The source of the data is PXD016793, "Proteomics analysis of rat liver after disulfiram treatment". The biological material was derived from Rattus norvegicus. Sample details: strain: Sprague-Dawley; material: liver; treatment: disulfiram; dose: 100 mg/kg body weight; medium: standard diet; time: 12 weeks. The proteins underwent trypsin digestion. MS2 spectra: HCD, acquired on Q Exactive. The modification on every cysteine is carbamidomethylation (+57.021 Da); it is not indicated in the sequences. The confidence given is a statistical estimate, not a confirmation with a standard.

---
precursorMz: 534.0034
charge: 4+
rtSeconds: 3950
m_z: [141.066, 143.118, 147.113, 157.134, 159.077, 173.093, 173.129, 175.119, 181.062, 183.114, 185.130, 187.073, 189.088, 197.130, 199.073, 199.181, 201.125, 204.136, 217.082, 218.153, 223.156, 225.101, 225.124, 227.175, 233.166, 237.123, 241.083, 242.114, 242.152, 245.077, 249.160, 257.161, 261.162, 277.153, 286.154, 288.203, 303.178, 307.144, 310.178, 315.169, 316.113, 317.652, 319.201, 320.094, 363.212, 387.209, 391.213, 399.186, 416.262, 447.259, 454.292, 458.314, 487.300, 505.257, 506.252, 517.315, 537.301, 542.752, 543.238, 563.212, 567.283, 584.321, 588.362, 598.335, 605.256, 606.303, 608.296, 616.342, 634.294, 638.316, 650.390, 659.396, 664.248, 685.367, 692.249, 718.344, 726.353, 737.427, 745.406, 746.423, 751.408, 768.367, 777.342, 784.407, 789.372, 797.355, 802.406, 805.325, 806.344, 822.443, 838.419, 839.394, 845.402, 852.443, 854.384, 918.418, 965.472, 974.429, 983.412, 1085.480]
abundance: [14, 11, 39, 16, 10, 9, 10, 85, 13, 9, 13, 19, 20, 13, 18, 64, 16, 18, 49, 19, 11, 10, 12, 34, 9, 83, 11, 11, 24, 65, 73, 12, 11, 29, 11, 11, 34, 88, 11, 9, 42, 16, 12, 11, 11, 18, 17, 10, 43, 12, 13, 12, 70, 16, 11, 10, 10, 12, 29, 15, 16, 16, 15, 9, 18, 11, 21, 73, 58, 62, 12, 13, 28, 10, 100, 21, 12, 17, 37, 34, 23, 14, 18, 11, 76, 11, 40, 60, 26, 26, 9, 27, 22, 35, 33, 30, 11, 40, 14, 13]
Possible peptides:
#1 MRDCELLLQECTHQTAK [confident, 99%]
PTMs: only the fixed ones
Chemical formula: C86H145N27O30S3
Mass error: +1.5 ppm
Bond coverage: 12 of 16
Order not shown by the fragments: M1-C4, L8-Q9
What each peak is: 147.113 = y1, 201.125 = y2-NH3, 218.153 = y2, 319.201 = y3, 447.259 = y4, 542.752 = y9-H2O²⁺, 543.238 = y9-NH3²⁺, 563.212 = b4, 567.283 = y5-NH3, 584.321 = y5, 608.296 = y10²⁺, 685.367 = y6, 692.249 = b5, 777.342 = a6, 805.325 = b6, 845.402 = y7, 918.418 = b7, 974.429 = y8, 1085.480 = y9-NH3